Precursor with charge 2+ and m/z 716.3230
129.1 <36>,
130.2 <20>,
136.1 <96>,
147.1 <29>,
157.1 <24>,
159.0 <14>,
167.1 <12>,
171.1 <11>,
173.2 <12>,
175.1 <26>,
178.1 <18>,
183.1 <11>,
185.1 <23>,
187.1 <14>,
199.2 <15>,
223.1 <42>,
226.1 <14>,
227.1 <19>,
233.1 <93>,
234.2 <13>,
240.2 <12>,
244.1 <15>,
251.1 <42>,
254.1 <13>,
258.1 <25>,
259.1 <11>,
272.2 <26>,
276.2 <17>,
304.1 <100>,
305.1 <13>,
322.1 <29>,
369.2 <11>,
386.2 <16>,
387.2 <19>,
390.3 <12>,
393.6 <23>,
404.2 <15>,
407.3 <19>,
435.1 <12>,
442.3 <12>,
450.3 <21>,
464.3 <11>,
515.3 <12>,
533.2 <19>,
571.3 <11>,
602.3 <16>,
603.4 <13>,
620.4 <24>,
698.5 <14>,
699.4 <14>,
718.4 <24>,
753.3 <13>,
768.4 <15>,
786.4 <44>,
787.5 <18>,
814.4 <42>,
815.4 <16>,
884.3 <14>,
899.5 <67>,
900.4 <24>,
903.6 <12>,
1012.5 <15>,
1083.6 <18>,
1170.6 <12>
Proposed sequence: YSALLS[Phospho]PSEQEK
P(correct): 95%
Elemental formula: C59H95N14O25P
Monoisotopic mass: 1430.6330 Da
Precursor mass error: -1.1 ppm
Matched intensity: 51%
Source protein: Arf-GAP with coiled-coil, ANK repeat and PH domain-containing protein 2 (Acap2, Q6ZQK5)
Measured neutral mass: 1430.631 Da
Order taken from the database: Y1-S2, S6-P7
Peaks accounted for: y1-H2O 129.1, y1 147.1, a2 223.1, b2-H2O 233.1, b2 251.1, y2-H2O 258.1, y2 276.2, b3-H2O 304.1, b3 322.1, y3-H2O 386.2, y3-NH3 387.2, y3 404.2, a4 407.3, b4 435.1, y4-H2O 515.3, y4 533.2, y5-H2O 602.3, y5 620.4, y7-H3PO4 786.4, y7-H3PO4 isotope 787.5, y7 884.3, y8-H3PO4 or b8 899.5, y9-H3PO4 1012.5, y10-H3PO4 1083.6, y11-H3PO4 1170.6

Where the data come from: organism=Mus musculus. The measurements were made on Orbitrap Fusion Lumos. Low-resolution MS/MS; allow 0.5 m/z on fragment masses.